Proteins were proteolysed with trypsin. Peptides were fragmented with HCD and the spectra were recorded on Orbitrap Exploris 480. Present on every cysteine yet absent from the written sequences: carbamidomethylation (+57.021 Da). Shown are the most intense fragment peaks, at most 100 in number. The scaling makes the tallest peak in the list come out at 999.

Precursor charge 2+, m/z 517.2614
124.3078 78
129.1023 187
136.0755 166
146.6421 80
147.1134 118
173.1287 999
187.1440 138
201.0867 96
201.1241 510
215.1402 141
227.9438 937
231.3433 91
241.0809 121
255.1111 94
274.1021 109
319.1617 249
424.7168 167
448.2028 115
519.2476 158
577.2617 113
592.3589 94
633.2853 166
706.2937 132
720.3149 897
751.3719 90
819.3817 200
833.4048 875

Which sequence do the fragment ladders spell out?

The precursor, m/z 517.2614 with charge state 2+, has neutral mass 1032.508 Da.

y ions read from the C-terminal end; the starting point is water plus a proton (19.018):
y1 147.1134: +128.0956 = K
y3 319.1617: +172.0483 = maybe D + G; order not shown
y4 448.2028: +129.0411 = E
y5 519.2476: +71.0448 = A
y6 633.2853: +114.0377 = N
y7 720.3149: +87.0296 = S
y8 833.4048: +113.0899 = L/I
From the last y ion to the whole peptide (MH+): 200.11 = maybe L/I + S, or T + V; order not shown

These singly charged ions give only part of the sequence: (200.11 Da)LSNAE(172.0483 Da)K. Each L may be isoleucine.

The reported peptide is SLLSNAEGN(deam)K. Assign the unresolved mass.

200.11: SL, 200.116 by calculation
172.0483: GN(deam), 172.048 by calculation
Its calculated mass is 1032.509 Da, and the precursor gives 1032.508.

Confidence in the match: 95%
Peak identities:
147.1134: y1
319.1617: y3
448.2028: y4
519.2476: y5
633.2853: y6
720.3149: y7
833.4048: y8
201.1241: b2
129.1023: y1-H2O
173.1287: a2
201.0867: internal AE